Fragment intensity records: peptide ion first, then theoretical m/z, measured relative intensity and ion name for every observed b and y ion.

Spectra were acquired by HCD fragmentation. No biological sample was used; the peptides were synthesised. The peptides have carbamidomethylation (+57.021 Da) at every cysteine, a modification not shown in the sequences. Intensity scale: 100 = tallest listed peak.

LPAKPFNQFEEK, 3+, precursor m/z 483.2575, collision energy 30
m/z 147.11; y 29; assignment y1
m/z 211.14; y 17; assignment b2
m/z 276.16; y 15; assignment y2
m/z 282.18; y 6; assignment b3
m/z 519.75; y 14; assignment y8++
m/z 552.27; y 11; assignment y4
m/z 583.80; y 17; assignment y9++
m/z 586.81; y 5; assignment b10++
m/z 619.31; y 24; assignment y10++
m/z 651.33; y 8; assignment b11++
m/z 667.84; y 100; assignment y11++
m/z 680.33; y 4; assignment y5
m/z 794.37; y 4; assignment y6
m/z 1038.49; y 35; assignment y8

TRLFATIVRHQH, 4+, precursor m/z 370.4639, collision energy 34
m/z 156.08; y 100; assignment y1
m/z 258.16; y 95; assignment b2
m/z 263.82; y 1; assignment y6+++
m/z 284.14; y 7; assignment y2
m/z 289.15; y 2; assignment y4++
m/z 295.18; y 1; assignment b5++
m/z 338.69; y 21; assignment y5++
m/z 345.70; y 1; assignment b6++
m/z 371.24; y 60; assignment b3
m/z 395.23; y 21; assignment y6++
m/z 421.19; y 7; assignment y3
m/z 445.75; y 17; assignment y7++
m/z 481.27; y 8; assignment y8++
m/z 518.31; y 38; assignment b4
m/z 577.30; y 11; assignment y4
m/z 589.35; y 12; assignment b5
m/z 662.39; y 1; assignment b11++
m/z 676.36; y 23; assignment y5
m/z 690.39; y 2; assignment b6
m/z 789.45; y 7; assignment y6
m/z 890.50; y 1; assignment y7
m/z 961.53; y 1; assignment y8

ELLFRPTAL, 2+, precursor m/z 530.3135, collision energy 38
m/z 132.10; y 23; assignment y1
m/z 203.14; y 9; assignment y2
m/z 243.13; y 21; assignment b2
m/z 279.17; y 1; assignment y5++
m/z 356.22; y 2; assignment b3
m/z 401.24; y 16; assignment y4
m/z 557.34; y 29; assignment y5
m/z 659.39; y 5; assignment b5
m/z 704.41; y 100; assignment y6
m/z 817.49; y 91; assignment y7
m/z 857.49; y 2; assignment b7
m/z 928.53; y 2; assignment b8
m/z 930.58; y 4; assignment y8

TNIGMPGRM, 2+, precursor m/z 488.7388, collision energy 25
m/z 216.10; y 81; assignment b2
m/z 230.62; y 1; assignment y4++
m/z 329.18; y 11; assignment b3
m/z 363.18; y 2; assignment y3
m/z 381.19; y 3; assignment y7++
m/z 386.20; y 8; assignment b4
m/z 414.21; y 1; assignment b8++
m/z 460.23; y 76; assignment y4
m/z 517.24; y 5; assignment b5
m/z 591.27; y 15; assignment y5
m/z 648.30; y 100; assignment y6
m/z 761.38; y 44; assignment y7

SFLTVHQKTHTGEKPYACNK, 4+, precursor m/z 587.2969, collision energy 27
m/z 147.11; y 5; assignment y1
m/z 235.11; y 25; assignment b2
m/z 348.19; y 4; assignment b3
m/z 348.19; y 4; assignment b9+++
m/z 376.67; y 9; assignment y6++
m/z 421.19; y 2; assignment y3
m/z 449.24; y 4; assignment b4
m/z 469.22; y 3; assignment y12+++
m/z 492.22; y 5; assignment y4
m/z 532.28; y 3; assignment b14+++
m/z 554.61; y 2; assignment y14+++
m/z 584.28; y 6; assignment y10++
m/z 600.29; y 28; assignment y15+++
m/z 633.32; y 17; assignment y16+++
m/z 655.29; y 3; assignment y5
m/z 667.00; y 67; assignment y17+++
m/z 703.33; y 3; assignment y12++
m/z 704.69; y 100; assignment y18+++
m/z 733.87; y 3; assignment b13++
m/z 734.02; y 2; assignment b19+++
m/z 752.34; y 11; assignment y6
m/z 753.72; y 7; assignment y19+++
m/z 767.38; y 4; assignment y13++
m/z 797.92; y 7; assignment b14++
m/z 831.41; y 5; assignment y14++
m/z 899.94; y 3; assignment y15++
m/z 999.99; y 2; assignment y17++

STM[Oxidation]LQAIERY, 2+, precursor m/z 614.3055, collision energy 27
m/z 182.08; y 25; assignment y1
m/z 189.09; y 15; assignment b2
m/z 336.12; y 36; assignment b3
m/z 338.18; y 23; assignment y2
m/z 449.21; y 20; assignment b4
m/z 467.22; y 37; assignment y3
m/z 520.27; y 33; assignment y8++
m/z 523.77; y 16; assignment b9++
m/z 570.79; y 6; assignment y9++
m/z 577.27; y 13; assignment b5
m/z 580.31; y 37; assignment y4
m/z 648.30; y 8; assignment b6
m/z 651.35; y 93; assignment y5
m/z 761.39; y 9; assignment b7
m/z 779.40; y 100; assignment y6
m/z 892.49; y 82; assignment y7
m/z 1039.52; y 36; assignment y8

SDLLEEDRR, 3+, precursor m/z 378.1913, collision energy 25
m/z 166.11; y 7; assignment y2++
m/z 175.12; y 4; assignment y1
m/z 203.07; y 14; assignment b2
m/z 223.63; y 3; assignment y3++
m/z 288.15; y 4; assignment y4++
m/z 316.15; y 3; assignment b3
m/z 331.22; y 9; assignment y2
m/z 352.67; y 21; assignment y5++
m/z 409.21; y 56; assignment y6++
m/z 446.25; y 1; assignment y3
m/z 465.75; y 100; assignment y7++
m/z 523.27; y 36; assignment y8++
m/z 575.29; y 1; assignment y4
m/z 704.33; y 1; assignment y5
m/z 817.42; y 1; assignment y6

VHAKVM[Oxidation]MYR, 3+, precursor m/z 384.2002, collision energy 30
m/z 175.12; y 76; assignment y1
m/z 218.64; y 3; assignment b4++
m/z 237.13; y 80; assignment b2
m/z 308.17; y 12; assignment b3
m/z 338.18; y 58; assignment y2
m/z 422.21; y 30; assignment y6++
m/z 436.27; y 11; assignment b4
m/z 457.73; y 100; assignment y7++
m/z 469.22; y 88; assignment y3
m/z 526.26; y 42; assignment y8++
m/z 616.26; y 54; assignment y4
m/z 715.33; y 79; assignment y5
m/z 843.42; y 20; assignment y6
m/z 914.46; y 15; assignment y7

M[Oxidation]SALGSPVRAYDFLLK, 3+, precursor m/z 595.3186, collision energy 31
m/z 147.11; y 25; assignment y1
m/z 187.14; y 1; assignment y3++
m/z 235.07; y 29; assignment b2
m/z 260.20; y 21; assignment y2
m/z 306.11; y 25; assignment b3
m/z 373.28; y 3; assignment y3
m/z 419.20; y 2; assignment b4
m/z 513.29; y 1; assignment y8++
m/z 520.35; y 17; assignment y4
m/z 611.35; y 16; assignment y10++
m/z 632.80; y 2; assignment b12++
m/z 635.38; y 1; assignment y5
m/z 654.87; y 12; assignment y11++
m/z 683.38; y 100; assignment y12++
m/z 706.34; y 1; assignment b13++
m/z 739.92; y 60; assignment y13++
m/z 775.44; y 32; assignment y14++
m/z 798.44; y 1; assignment y6
m/z 818.96; y 22; assignment y15++
m/z 869.48; y 2; assignment y7
m/z 1221.70; y 1; assignment y10
m/z 1264.60; y 2; assignment b12
m/z 1365.75; y 1; assignment y12